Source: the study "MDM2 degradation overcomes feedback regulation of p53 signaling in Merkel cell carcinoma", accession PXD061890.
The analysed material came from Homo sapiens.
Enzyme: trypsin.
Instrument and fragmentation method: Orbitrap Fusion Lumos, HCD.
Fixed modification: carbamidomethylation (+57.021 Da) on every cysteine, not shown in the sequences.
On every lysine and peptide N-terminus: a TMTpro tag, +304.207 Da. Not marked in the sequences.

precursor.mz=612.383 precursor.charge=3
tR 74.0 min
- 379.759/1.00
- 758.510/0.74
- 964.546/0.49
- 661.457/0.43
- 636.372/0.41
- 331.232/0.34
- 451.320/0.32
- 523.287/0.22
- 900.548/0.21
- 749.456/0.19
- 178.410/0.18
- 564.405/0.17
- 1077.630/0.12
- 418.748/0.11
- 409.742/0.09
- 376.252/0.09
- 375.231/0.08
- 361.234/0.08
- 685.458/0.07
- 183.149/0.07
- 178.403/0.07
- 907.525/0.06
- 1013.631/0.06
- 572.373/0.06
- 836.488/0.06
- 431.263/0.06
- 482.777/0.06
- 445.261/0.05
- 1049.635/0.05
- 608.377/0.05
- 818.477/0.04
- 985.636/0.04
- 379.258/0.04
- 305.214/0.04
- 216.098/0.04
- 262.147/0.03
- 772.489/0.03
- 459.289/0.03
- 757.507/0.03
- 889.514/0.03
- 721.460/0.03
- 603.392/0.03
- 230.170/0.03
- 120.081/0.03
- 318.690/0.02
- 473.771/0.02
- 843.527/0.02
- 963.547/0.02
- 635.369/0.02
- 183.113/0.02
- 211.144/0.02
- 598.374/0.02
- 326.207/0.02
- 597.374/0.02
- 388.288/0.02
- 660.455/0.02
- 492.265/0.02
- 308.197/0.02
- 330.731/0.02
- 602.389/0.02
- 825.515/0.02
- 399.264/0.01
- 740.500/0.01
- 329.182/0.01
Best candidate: AM(ox)LISAGLPPLK, 0.99
Mods: oxidation on M2; Elemental formula: C72[13C]14H149N15[15N]4O21S; Explained intensity: 81%; Neutral mass: 1834.127 Da; Residues the ladder does not order: none
Fragment annotation: 183.15: internal LP-28 | 211.14: internal LP | 216.10: internal SAG | 305.21: tag ion | 308.20: internal LPP | 329.18: internal ISAG | 331.23: y3^2 | 376.25: b1 | 379.76: y4^2 | 451.32: y1 | 459.29: b2-64 | 523.29: b2 | 564.41: y2 | 572.37: b3-64 | 608.38: a3 | 636.37: b3 | 661.46: y3 | 685.46: b4-64 | 721.46: a4 | 740.50: y4-18 | 749.46: b4 | 758.51: y4 | 772.49: b5-64 | 818.48: b5-18 | 836.49: b5 | 843.53: b6-64 | 889.51: b6-18 | 900.55: b7-64 | 907.53: b6 | 964.55: b7 | 1013.63: b8-64 | 1049.64: a8 | 1077.63: b8